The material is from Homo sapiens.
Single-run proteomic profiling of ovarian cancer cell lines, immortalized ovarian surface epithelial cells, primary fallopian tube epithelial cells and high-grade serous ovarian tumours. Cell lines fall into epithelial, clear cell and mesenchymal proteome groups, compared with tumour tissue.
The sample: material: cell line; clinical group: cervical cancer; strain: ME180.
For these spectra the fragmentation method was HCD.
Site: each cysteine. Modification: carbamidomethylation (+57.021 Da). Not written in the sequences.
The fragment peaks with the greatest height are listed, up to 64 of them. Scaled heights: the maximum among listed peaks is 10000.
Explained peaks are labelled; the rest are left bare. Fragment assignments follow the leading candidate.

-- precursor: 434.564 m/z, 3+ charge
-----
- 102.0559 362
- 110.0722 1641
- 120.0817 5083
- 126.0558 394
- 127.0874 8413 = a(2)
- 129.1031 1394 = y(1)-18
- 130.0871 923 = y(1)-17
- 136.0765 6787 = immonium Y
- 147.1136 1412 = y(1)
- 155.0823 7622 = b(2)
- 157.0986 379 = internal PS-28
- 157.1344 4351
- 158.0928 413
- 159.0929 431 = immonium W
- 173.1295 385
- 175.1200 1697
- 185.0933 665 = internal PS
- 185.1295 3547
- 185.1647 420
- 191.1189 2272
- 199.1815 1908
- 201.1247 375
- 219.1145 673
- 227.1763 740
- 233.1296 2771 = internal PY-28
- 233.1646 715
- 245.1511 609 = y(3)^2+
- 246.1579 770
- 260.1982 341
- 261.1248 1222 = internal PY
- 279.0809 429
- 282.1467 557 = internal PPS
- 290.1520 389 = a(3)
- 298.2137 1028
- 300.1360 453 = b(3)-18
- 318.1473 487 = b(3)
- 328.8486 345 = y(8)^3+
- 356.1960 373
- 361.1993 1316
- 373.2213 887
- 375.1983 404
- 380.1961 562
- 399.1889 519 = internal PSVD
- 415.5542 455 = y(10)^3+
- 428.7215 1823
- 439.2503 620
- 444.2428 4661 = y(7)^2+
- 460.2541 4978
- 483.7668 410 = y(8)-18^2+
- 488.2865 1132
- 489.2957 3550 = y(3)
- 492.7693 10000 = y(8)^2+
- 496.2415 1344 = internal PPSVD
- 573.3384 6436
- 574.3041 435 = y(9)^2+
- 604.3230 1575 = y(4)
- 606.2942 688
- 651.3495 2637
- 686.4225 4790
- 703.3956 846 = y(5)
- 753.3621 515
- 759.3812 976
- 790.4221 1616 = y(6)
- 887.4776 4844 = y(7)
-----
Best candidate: GPYPPSVDWRK
Confidence in the match: almost certain
PTMs: none; Molecular formula: C61H88N16O16; Intensity explained: 54%; Backbone bonds with an ion: 9 of 10; Protein match: Pro-cathepsin H (CTSH, P09668); Protein positions: 114-124; Measured neutral mass: 1300.670 Da; Order taken from the database: W9-R10